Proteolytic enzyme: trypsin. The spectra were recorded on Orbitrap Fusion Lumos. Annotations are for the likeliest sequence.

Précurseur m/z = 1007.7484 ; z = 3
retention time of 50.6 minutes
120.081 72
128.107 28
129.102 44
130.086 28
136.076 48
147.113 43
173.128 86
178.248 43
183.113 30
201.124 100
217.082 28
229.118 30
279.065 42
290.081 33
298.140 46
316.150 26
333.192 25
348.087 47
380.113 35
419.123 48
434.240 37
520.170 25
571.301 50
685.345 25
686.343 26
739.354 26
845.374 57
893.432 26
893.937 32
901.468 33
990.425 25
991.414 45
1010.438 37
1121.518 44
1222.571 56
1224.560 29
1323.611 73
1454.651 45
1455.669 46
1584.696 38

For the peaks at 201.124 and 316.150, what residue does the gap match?
Observed 115.026, residue mass 115.027, matched to aspartate (D).

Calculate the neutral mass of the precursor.
3020.223 Da, obtained as 3 × (m/z − 1.00728).

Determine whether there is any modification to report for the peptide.
Yes. On the peptide: oxidation on M7, carbamidomethylation on C11 and carbamidomethylation on C19.

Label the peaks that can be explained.
y(1) +K 147.113
y(2) +W 333.192
y(3) +T 434.240
y(4) +H 571.301
y(5) +N 685.345
y(6) +C[Carbamidomethyl] 845.374
y(8) +IY 1121.518
y(9) +T 1222.571
y(10) +T 1323.611
y(11) +M 1454.651
y(15)++ 1010.438
b(2) +VT 201.124
b(3) +D 316.150
y(1)-H2O 129.102
y(1)-NH3 130.086
y(7)-H2O 990.425
y(7)-NH3 991.414
b(2)-H2O 183.113
b(3)-H2O 298.140
a(2) 173.128
internal TD 217.082
internal C[Carbamidomethyl]E 290.081
internal C[Carbamidomethyl]EE 419.123
imm F 120.081
imm Y 136.076

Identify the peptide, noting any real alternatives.
VTDMSSM[Oxidation]FSFC[Carbamidomethyl]EEMTTIYC[Carbamidomethyl]NHTWK
Certainty: 85%
Other possibilities: VTDM[Oxidation]SSMFSFC[Carbamidomethyl]EEMTTIYC[Carbamidomethyl]NHTWK (15%)
The doubt is over which residue is modified.